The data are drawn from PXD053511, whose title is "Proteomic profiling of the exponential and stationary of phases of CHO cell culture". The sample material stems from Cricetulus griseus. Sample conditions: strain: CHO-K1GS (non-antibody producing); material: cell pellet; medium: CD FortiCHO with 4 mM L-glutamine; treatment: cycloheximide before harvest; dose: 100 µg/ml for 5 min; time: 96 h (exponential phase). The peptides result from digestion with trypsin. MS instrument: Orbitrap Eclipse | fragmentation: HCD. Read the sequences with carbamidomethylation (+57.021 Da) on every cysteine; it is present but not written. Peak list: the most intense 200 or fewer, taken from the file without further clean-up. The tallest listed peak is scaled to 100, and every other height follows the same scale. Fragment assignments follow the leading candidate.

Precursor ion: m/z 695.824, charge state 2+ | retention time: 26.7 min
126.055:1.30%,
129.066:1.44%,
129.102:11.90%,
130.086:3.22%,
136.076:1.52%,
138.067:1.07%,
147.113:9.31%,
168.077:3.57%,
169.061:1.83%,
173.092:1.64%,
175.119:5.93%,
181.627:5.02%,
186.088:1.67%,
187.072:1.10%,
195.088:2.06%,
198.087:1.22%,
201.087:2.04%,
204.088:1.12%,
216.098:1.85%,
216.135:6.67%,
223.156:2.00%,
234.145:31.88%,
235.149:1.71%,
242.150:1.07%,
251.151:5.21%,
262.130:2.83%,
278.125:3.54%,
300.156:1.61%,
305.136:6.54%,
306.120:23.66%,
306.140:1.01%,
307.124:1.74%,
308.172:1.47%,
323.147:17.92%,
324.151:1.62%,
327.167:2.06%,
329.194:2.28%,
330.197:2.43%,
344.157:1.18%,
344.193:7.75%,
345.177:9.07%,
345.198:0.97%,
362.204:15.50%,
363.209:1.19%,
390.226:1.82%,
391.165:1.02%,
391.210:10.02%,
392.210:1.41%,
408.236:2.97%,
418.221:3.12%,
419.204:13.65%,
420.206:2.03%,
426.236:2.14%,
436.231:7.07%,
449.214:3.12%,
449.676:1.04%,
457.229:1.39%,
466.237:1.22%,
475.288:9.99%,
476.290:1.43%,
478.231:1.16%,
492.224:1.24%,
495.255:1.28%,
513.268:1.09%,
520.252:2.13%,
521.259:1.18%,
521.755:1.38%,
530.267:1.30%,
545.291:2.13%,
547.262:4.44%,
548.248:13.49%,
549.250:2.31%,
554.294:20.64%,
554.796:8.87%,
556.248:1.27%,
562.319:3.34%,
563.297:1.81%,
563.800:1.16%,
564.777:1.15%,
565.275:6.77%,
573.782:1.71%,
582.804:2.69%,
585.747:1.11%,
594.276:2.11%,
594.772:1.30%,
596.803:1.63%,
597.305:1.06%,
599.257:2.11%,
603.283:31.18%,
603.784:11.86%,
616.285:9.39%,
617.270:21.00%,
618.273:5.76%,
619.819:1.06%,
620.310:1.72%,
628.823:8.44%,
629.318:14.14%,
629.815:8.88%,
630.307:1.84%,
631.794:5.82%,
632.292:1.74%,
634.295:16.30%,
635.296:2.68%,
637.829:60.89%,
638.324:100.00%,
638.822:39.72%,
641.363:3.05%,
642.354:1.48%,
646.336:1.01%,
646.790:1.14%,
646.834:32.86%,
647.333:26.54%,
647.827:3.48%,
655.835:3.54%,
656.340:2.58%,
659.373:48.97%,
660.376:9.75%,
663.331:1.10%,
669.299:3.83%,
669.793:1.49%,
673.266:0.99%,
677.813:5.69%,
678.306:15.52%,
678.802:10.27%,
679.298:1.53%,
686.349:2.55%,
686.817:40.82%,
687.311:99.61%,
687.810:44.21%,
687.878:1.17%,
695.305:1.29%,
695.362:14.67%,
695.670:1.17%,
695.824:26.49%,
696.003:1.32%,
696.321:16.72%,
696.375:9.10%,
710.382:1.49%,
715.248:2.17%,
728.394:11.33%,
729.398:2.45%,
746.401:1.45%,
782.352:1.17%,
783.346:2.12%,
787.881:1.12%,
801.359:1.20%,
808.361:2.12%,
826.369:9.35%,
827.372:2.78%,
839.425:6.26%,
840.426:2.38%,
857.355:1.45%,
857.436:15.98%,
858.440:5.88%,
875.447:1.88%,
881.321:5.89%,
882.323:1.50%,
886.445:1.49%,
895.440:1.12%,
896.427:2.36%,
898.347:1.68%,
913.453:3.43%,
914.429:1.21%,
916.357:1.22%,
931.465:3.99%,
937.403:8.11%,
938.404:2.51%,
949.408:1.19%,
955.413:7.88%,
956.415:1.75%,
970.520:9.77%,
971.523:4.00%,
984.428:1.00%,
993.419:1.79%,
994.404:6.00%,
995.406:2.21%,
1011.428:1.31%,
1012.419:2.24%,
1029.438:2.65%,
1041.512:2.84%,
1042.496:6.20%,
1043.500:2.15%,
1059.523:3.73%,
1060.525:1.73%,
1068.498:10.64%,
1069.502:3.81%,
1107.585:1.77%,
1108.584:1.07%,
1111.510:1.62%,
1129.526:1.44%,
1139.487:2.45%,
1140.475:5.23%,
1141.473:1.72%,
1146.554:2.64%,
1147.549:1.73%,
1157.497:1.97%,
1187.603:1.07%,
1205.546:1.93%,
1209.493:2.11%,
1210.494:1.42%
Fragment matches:
mz,ion
147.113,y1 +K
234.145,y2 +S
362.204,y3 +Q
475.288,y4 +L
562.319,y5 +S
659.373,y6 +P
826.369,y7 +S[Phospho]
955.413,y8 +E
1068.498,y9 +L
603.283,y10(2+) +H
631.794,y11(2+) +G
186.088,b2 +QG
323.147,b3 +H
436.231,b4 +L
565.275,b5 +E
916.357,b8 +S[Phospho]PS
1029.438,b9 +L
1157.497,b10 +Q
129.102,y1-H2O
130.086,y1-NH3
216.135,y2-H2O
344.193,y3-H2O
345.177,y3-NH3
545.291,y5-NH3
641.363,y6-H2O
728.394,y7-H3PO4
808.361,y7-H2O
857.436,y8-H3PO4
937.403,y8-H2O
970.520,y9-H3PO4
1107.585,y10-H3PO4
554.294,y10-H3PO4(2+)
594.276,y10-H2O(2+)
582.804,y11-H3PO4(2+)
168.077,b2-H2O
169.061,b2-NH3
305.136,b3-H2O
306.120,b3-NH3
418.221,b4-H2O
419.204,b4-NH3
547.262,b5-H2O
548.248,b5-NH3
634.295,b6-H3PO4
715.248,b6-NH3
898.347,b8-H2O
449.676,b8-H2O(2+)
931.465,b9-H3PO4
1011.428,b9-H2O
1012.419,b9-NH3
466.237,b9-H3PO4(2+)
1059.523,b10-H3PO4
1139.487,b10-H2O
1140.475,b10-NH3
530.267,b10-H3PO4(2+)
1146.554,b11-H3PO4
573.782,b11-H3PO4(2+)
408.236,a4
646.834,parent-H3PO4(2+)
686.817,parent-H2O(2+)
687.311,parent-NH3(2+)
695.824,parent(2+)
195.088,internal GH
198.087,internal QS-H2O
216.098,internal QS
223.156,internal HL-CO
242.150,internal LQ
251.151,internal HL
308.172,internal GHL
426.236,internal PSLQ
513.268,internal PSLQS
235.149,y2 13C
306.140,b3-H2O 13C
307.124,b3-NH3 13C
324.151,b3 13C
345.198,y3-H2O 13C
363.209,y3 13C
420.206,b4-NH3 13C
476.290,y4 13C
549.250,b5-NH3 13C
554.796,y10-H3PO4(2+) 13C
594.772,y10-H2O(2+) 13C
603.784,y10(2+) 13C
632.292,y11(2+) 13C
635.296,b6-H3PO4 13C
647.333,parent-H3PO4(2+) 13C
660.376,y6 13C
687.810,parent-NH3(2+) 13C
696.321,parent(2+) 13C
729.398,y7-H3PO4 13C
827.372,y7 13C
858.440,y8-H3PO4 13C
938.404,y8-H2O 13C
956.415,y8 13C
971.523,y9-H3PO4 13C
1060.525,b10-H3PO4 13C
1069.502,y9 13C
1108.584,y10-H3PO4 13C
1141.473,b10-NH3 13C
1147.549,b11-H3PO4 13C
Likeliest peptide: QGHLES[Phospho]PSLQSK
Estimated probability: 99%
Theoretical neutral mass: 1389.6290 Da
Explained intensity: 63%
Cleavages seen: 11 of 11
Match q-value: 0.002
Observed mass: 1389.633 Da